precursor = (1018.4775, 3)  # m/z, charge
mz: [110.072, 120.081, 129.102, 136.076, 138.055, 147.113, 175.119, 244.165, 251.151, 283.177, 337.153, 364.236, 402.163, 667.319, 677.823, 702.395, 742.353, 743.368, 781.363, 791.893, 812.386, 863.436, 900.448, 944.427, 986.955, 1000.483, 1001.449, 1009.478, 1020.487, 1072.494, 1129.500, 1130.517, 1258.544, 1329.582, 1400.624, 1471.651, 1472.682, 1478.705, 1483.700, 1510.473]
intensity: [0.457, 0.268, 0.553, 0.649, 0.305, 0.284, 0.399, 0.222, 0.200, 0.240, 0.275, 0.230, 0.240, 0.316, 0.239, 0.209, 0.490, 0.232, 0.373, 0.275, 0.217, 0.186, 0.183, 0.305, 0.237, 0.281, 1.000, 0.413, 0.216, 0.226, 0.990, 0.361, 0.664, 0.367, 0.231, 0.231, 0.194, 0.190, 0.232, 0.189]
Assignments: 175.12 = y1 +R; 667.32 = y6; 781.36 = y7 +N; 944.43 = y8 +Y; 1001.45 = y9 +G; 1072.49 = y10 +A; 1129.50 = y11 +G; 1258.54 = y12 +E; 1329.58 = y13 +A; 1400.62 = y14 +A; 1471.65 = y15 +A; 251.15 = b2 +IH; 364.24 = b3 +L; 677.82 = b12++; 1483.70 = b13 +E; 742.35 = b13++; 791.89 = b14++ +V; 110.07 = immonium H; 136.08 = immonium Y
Call: IHLLPSM[Oxidation]NPDGYEVAAAEGAGYNGW[Trp->Kynurenin]TSGR
Confidence: 70%
Lower-ranked matches: IHLLP[Oxidation]SMNPDGYEVAAAEGAGYNGW[Trp->Kynurenin]TSGR, 5%; IHLLPSMNP[Oxidation]DGYEVAAAEGAGYNGW[Trp->Kynurenin]TSGR, 5%
The site of the modification is ambiguous.
Protein: Carboxypeptidase Z (CPZ, Q66K79); Taxon: Homo sapiens

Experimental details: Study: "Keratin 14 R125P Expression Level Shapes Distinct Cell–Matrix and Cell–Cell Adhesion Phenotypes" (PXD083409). Material from Homo sapiens was analysed. The sample: material: integrin adhesion complexes from keratinocytes; time: 72 h culture; extract: DTBP-crosslinked integrin adhesion complex isolation, in-gel trypsin digestion. The peptides come from proteins digested with trypsin. Acquired on Q Exactive HF.